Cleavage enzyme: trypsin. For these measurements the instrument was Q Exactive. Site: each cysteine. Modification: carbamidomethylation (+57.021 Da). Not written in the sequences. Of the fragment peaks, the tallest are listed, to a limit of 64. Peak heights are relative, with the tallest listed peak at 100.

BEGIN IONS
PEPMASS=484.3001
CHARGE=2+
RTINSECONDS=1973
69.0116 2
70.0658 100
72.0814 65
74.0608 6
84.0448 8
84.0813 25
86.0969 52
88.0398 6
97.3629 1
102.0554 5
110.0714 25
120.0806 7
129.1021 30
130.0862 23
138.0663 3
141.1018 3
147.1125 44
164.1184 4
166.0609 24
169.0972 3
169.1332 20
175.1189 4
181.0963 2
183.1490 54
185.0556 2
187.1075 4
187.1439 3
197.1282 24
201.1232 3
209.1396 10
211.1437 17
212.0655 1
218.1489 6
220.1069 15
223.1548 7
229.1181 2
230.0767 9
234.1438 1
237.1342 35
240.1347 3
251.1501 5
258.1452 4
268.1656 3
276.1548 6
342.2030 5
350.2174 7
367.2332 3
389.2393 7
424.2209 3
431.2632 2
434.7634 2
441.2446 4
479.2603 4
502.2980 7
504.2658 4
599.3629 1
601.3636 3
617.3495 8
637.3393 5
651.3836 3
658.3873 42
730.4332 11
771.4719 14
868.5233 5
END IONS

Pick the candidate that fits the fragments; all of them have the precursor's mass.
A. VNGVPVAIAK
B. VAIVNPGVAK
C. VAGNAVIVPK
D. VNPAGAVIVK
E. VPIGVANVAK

It is E, VPIGVANVAK.

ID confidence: 99%
Ions assigned: 70.0658 (imm P) | 72.0814 (imm V) | 84.0813 (imm K-17) | 86.0969 (imm L/I) | 129.1021 (y1-18) | 130.0862 (y1-17) | 147.1125 (y1) | 169.1332 (a2) | 183.1490 (int PI-28) | 197.1282 (b2) | 201.1232 (y2-17) | 211.1437 (int PI) | 218.1489 (y2) | 268.1656 (int PIG) | 367.2332 (b4) | 431.2632 (y4) | 434.7634 (y9^2+) | 502.2980 (y5) | 601.3636 (y6) | 651.3836 (b7) | 658.3873 (y7) | 771.4719 (y8) | 868.5233 (y9)